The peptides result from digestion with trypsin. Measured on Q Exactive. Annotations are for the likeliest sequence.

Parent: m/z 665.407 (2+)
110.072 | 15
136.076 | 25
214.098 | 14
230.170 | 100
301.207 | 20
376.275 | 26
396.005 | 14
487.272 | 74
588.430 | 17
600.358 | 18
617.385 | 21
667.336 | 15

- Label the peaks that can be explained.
  376.275: y1, 617.385: y4, 301.207: b1, 487.272: b3, 600.358: b4, 230.170: intact tag

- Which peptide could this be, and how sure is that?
  - [TMT6plex]-AADIISGPK[TMT6plex] (confidence 0.99)

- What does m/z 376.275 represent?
  Ion: y1. m/z: 376.275. Corresponds to the last residue (K), charge 1+.